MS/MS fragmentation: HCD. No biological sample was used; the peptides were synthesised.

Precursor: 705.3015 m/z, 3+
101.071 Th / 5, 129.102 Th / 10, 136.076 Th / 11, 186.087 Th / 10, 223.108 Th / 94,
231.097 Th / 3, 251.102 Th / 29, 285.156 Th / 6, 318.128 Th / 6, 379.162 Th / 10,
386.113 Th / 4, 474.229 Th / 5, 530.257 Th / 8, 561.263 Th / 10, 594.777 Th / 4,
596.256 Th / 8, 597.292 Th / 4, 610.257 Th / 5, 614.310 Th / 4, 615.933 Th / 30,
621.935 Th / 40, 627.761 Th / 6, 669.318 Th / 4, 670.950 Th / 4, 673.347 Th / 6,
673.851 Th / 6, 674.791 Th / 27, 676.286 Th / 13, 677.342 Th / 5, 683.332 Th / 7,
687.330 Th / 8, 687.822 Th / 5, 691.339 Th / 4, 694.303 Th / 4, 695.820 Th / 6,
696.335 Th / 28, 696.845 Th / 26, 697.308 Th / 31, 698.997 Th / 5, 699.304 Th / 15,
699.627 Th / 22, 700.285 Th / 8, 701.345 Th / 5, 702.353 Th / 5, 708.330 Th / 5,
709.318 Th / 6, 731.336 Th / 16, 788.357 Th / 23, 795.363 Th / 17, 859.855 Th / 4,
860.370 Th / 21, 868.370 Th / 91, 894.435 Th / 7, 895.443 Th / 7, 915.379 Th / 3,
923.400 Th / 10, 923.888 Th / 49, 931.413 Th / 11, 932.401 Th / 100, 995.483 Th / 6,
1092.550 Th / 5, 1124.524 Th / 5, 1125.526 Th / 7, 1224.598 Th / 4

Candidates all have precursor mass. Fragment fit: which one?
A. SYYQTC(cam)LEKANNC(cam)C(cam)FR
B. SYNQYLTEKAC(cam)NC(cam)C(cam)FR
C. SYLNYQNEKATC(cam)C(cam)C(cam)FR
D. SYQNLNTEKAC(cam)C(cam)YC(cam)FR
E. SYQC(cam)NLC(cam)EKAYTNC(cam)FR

E fits best. Per candidate, the matched b and y ions number 2 for A, 2 for B, 2 for C, 4 for D and 14 for E.

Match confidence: 99%
Assignments: 596.256 y4 | 697.308 y5 | 860.370 y6 | 931.413 y7 | 530.257 y8^2 | 594.777 y9^2 | 674.791 y10^2 | 731.336 y11^2 | 788.357 y12^2 | 868.370 y13^2 | 932.401 y14^2 | 621.935 y14^3 | 676.286 y15^3 | 251.102 b2 | 379.162 b3 | 627.761 b10^2 | 859.855 y13-NH3^2 | 923.400 y14-H2O^2 | 923.888 y14-NH3^2 | 700.285 b11-H2O^2 | 223.108 a2 | 699.304 p-H2O^3 | 699.627 p-NH3^3 | 101.071 imm(Q) | 136.076 imm(Y)